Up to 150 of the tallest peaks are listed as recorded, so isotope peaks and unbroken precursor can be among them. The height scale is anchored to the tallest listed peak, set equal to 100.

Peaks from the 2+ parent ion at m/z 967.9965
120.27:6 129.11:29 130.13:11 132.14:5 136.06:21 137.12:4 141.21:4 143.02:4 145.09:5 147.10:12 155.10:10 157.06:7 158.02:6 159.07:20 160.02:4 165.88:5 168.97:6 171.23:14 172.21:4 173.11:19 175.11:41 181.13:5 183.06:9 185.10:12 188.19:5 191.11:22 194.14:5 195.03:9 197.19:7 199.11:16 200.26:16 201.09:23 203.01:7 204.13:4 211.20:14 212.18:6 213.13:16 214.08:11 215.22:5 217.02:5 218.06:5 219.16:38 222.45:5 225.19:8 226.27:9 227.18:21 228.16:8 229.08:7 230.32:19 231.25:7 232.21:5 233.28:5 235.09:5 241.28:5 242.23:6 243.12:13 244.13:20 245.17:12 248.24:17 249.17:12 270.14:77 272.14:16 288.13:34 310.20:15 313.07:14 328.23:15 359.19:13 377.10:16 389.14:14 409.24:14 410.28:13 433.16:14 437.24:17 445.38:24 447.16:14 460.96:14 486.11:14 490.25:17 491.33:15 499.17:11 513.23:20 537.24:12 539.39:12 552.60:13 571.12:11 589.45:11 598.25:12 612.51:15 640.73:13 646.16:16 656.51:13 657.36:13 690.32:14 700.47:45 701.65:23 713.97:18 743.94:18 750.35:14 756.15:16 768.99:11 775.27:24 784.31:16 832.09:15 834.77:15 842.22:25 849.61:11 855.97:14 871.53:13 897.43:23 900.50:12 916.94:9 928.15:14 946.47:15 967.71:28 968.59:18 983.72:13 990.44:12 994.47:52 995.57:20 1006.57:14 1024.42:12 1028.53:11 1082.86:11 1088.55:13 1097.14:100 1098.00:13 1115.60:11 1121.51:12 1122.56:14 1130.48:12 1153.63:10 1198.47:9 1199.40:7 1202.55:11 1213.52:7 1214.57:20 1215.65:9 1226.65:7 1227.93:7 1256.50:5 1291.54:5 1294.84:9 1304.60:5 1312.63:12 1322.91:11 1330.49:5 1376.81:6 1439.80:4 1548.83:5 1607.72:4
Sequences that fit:
1) STVVPETVQPFPTTFER [0.90]
Calculated monoisotopic mass: 1933.9785 Da; Mass error: -0.0 ppm; Intensity explained: 15%; Bond coverage: 7 of 16; Taxon: Mycolicibacterium smegmatis; Observed mass: 1933.978 Da; Residues whose order the peaks leave open: S1-V3, P5-V8, P12-E16
Annotated peaks: 175.11 is y1 +R, 750.35 is y6, 897.43 is y7 +F, 994.47 is y8 +P, 1122.56 is y9 +Q, 1548.83 is y13, 288.13 is b3 +STV, 157.06 is y1-H2O, 433.16 is y3-H2O, 1304.60 is y11-H2O, 270.14 is b3-H2O, 359.19 is a4, 995.57 is y8 iso1

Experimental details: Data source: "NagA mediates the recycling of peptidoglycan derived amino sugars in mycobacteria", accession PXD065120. The biological source of the sample is Mycolicibacterium smegmatis. The peptides result from digestion with trypsin. Instrument of acquisition: Orbitrap Fusion. Fragment tolerance: 0.5 m/z.